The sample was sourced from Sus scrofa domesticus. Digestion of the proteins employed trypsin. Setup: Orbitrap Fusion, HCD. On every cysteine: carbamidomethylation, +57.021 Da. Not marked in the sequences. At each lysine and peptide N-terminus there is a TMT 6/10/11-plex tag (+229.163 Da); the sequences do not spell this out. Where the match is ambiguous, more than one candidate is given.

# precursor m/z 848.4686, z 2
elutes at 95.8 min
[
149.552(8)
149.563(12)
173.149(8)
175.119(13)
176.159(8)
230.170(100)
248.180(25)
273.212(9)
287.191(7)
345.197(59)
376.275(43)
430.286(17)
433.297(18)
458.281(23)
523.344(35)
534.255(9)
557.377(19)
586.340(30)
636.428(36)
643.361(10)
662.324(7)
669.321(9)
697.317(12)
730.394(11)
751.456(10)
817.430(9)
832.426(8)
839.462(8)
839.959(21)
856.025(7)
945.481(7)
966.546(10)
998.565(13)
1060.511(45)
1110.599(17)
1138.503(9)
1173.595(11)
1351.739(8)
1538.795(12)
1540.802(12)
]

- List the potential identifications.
  DIQGSSQDIFK, 0.99

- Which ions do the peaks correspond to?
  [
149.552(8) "?"
149.563(12) "?"
173.149(8) "?"
175.119(13) "?"
176.159(8) "?"
230.170(100) "cleaved tag"
248.180(25) "?"
273.212(9) "?"
287.191(7) "?"
345.197(59) "b1"
376.275(43) "y1"
430.286(17) "a2"
433.297(18) "?"
458.281(23) "b2"
523.344(35) "y2"
534.255(9) "?"
557.377(19) "?"
586.340(30) "b3"
636.428(36) "y3"
643.361(10) "b4"
662.324(7) "?"
669.321(9) "?"
697.317(12) "?"
730.394(11) "b5"
751.456(10) "y4"
817.430(9) "b6"
832.426(8) "?"
839.462(8) "parent-H2O++"
839.959(21) "parent-NH3++"
856.025(7) "?"
945.481(7) "b7"
966.546(10) "y6"
998.565(13) "?"
1060.511(45) "b8"
1110.599(17) "y8"
1138.503(9) "?"
1173.595(11) "b9"
1351.739(8) "y10"
1538.795(12) "?"
1540.802(12) "?"
]
Likely also present: GSCYPATGDLLVGR/2 at m/z 847.94, with y1 175.119, b3 534.255, y5 557.377, b4 697.317, y10 998.565, b9 1138.503